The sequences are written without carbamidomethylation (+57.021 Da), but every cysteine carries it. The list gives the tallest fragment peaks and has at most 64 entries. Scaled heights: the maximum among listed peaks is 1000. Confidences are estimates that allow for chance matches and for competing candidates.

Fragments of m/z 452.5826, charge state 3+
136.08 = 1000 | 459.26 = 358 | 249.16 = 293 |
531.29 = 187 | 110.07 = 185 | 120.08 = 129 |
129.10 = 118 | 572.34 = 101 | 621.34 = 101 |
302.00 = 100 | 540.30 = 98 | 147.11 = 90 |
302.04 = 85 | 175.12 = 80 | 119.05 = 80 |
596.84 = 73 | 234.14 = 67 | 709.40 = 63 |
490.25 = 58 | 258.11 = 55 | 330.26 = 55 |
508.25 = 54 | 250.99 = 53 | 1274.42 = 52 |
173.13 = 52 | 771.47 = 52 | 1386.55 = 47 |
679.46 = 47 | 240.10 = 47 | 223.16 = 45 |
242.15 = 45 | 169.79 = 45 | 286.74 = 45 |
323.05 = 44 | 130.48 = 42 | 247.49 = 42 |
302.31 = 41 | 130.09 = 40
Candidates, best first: {"YLEQLHLPQSK": "secure"}
Modified residues: none; Mass error: +1.1 ppm; Matched intensity: 69%; Backbone bonds with an ion: 7 of 10; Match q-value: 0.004; Residues whose order the peaks leave open: E3-L5, P8-Q9
Fragment ions: immonium H (110.07), y(1)-H2O (129.10), y(1)-NH3 (130.09), immonium Y (136.08), y(1) (147.11), y(2) (234.14), int(EQ-H2O) (240.10), int(QL) (242.15), a(2) (249.16), int(EQ) (258.11), y(4) (459.26), int(EQLH) (508.25), y(9)-H2O++ (531.29), y(9)++ (540.30), y(5) (572.34), y(10)++ (596.84), y(6) (709.40)

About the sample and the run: Species of origin: Homo sapiens. Recorded for this sample: run type: pooled QC; method: Q Exactive HF-X, label-free data-dependent acquisition, unfractionated. Proteins were digested with trypsin. Which fragmentation method? HCD.